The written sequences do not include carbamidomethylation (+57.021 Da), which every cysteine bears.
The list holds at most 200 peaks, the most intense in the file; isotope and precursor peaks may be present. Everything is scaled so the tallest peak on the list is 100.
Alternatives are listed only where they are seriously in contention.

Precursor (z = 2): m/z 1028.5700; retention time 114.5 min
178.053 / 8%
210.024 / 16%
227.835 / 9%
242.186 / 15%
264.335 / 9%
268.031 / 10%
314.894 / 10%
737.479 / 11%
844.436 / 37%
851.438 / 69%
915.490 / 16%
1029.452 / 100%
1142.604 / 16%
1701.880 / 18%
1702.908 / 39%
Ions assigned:
  844.436 y8
  915.490 y9 +A
  1142.604 y11 +QV
  1701.880 y16
  851.438 y16^2+
  242.186 b2 +IK
Sequences that fit:
* IKIPGLYEQVAPLSAAEEK (prob. 0.90)
PTMs: none; Molecular formula: C94H154N22O29; Precursor mass error: +0.1 ppm; Share of listed intensity explained: 45%; Source protein: Peptidase M20 dimerisation domain-containing protein (pes-9, O18000); Position in protein: 257-275; Organism: Caenorhabditis elegans; Precursor neutral mass: 2055.125 Da; Order taken from the database: I1-K2, P4-E8, Q9-V10, P12-K19

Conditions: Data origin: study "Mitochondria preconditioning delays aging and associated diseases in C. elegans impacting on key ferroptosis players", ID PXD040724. Organism: Caenorhabditis elegans. The sample: material: whole worms; extract: tryptic digest of worm lysate. Proteolysis was carried out with trypsin. What were the spectra measured on? Q Exactive.